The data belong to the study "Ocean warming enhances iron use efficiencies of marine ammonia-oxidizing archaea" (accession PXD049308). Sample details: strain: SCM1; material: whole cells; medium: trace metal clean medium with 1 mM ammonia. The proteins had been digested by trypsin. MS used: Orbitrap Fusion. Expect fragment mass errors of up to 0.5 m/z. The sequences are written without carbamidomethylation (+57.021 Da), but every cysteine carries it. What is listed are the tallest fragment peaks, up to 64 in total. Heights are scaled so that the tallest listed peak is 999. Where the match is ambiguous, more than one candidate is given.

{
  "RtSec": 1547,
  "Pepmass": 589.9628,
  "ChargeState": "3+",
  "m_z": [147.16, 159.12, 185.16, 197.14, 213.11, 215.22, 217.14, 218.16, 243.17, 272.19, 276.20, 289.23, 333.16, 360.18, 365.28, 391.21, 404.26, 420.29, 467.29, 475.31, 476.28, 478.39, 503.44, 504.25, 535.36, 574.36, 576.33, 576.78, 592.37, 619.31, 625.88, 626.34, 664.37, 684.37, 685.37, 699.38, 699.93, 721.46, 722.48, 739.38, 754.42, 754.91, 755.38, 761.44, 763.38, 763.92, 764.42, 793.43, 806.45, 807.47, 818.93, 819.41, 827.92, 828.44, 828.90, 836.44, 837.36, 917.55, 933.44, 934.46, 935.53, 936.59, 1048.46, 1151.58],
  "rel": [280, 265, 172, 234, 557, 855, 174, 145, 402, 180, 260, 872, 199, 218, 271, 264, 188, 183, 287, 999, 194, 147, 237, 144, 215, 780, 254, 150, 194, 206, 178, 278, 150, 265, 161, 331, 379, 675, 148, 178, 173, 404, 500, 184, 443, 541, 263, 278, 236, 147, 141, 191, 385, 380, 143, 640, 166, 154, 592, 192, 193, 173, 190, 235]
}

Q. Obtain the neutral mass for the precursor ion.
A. 1766.867 Da, which is the difference m/z − 1.00728 multiplied by 3.

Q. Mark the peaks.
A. y1 = 147.16, W immonium = 159.12, a2 = 215.22, b2 = 243.17, y2 = 333.16, y3 = 420.29, y4 = 535.36, y9(2+) = 576.33, y10(2+) = 625.88, y5 = 664.37, y11(2+) = 699.38, y6 = 761.44, y12(2+) = 763.38, y13(2+) = 827.92, y7 = 917.55, y9 = 1151.58

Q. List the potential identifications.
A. IEQFVYARPEDSWK (firm, 99%)

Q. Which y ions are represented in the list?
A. y1, y2, y3, y4, y5, y6, y7, y9, y10, y11, y12 and y13.